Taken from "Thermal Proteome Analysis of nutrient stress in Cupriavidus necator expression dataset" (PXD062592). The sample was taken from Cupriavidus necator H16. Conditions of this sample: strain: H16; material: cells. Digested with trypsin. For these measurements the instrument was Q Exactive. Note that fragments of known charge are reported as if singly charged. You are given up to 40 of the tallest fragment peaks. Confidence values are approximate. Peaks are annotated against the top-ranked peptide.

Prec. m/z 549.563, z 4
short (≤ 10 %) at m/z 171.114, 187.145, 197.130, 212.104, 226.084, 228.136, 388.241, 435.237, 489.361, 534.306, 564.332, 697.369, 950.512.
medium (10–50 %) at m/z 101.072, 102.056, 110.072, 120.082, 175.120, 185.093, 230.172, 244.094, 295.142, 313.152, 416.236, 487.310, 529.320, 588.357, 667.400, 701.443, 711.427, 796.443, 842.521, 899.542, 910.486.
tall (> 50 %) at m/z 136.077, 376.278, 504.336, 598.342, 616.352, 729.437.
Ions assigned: 101.072 -> immonium Q | 102.056 -> immonium E | 136.077 -> immonium Y | 171.114 -> internal-IG | 226.084 -> internal-NE-H2O | 228.136 -> internal-LN | 230.172 -> cleaved tag | 244.094 -> internal-NE | 376.278 -> y1 | 388.241 -> a2 | 416.236 -> b2 | 487.310 -> y2-NH3 | 504.336 -> y2 | 529.320 -> b3 | 588.357 -> a4 | 598.342 -> b4-H2O | 616.352 -> b4 | 667.400 -> y3 | 701.443 -> a5 | 711.427 -> b5-H2O | 729.437 -> b5 | 796.443 -> y4 | 842.521 -> b6 | 899.542 -> b7 | 910.486 -> y5
Proposed sequence: (+229.16)-GELSLIGATTLNEYQK(+229.16) - high, 99%
Mods: a TMT 6/10/11-plex tag on the N-terminus and a TMT 6/10/11-plex tag on K16 | Calculated monoisotopic mass: 2194.2251 Da | Explained intensity: 84% | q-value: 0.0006 | From protein: ATP-dependent Clp protease ATP-binding subunit (clpC2, Q0K1F3) | Residues: 394-409 | Residues whose order the peaks leave open: G1-E2, A8-L11